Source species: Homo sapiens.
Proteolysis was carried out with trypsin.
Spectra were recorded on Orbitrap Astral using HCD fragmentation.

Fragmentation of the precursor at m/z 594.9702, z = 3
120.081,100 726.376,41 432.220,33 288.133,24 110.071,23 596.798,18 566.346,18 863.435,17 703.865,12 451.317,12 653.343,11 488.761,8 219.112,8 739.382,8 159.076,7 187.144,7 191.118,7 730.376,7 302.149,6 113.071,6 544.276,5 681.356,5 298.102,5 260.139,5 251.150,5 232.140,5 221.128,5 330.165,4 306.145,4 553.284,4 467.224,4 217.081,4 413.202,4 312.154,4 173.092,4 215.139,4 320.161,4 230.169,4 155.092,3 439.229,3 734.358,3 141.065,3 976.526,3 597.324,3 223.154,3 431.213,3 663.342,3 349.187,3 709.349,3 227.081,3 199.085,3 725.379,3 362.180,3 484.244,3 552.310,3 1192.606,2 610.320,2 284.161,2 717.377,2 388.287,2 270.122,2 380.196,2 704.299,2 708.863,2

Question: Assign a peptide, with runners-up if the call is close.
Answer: {"GTFATLSELHC[Carbamidomethyl]DK[TMTpro]": "99%"}

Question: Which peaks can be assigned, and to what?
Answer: 120.081 is Imm-F; 726.376 is y3; 432.220 is y4++; 288.133 is b3-H2O; 110.071 is Imm-H; 596.798 is y7++; 566.346 is y2; 863.435 is y4; 703.865 is y9++; 451.317 is y1; 653.343 is y8++; 488.761 is y5++; 219.112 is internal-FA; 739.382 is y10++; 159.076 is b2; 187.144 is internal-TL-CO; 191.118 is internal-FA-CO; 730.376 is y10-H2O++; 302.149 is internal-TFA-H2O; 544.276 is y6-H2O++; 251.150 is internal-LH; 330.165 is internal-LSE; 306.145 is b3; 553.284 is y6++; 467.224 is internal-SELH; 217.081 is internal-SE; 312.154 is internal-LSE-H2O; 173.092 is internal-AT; 215.139 is internal-TL; 320.161 is internal-TFA; 141.065 is b2-H2O; 976.526 is y5; 223.154 is internal-LH-CO; 431.213 is internal-TLSE; 709.349 is y3-NH3; 1192.606 is y7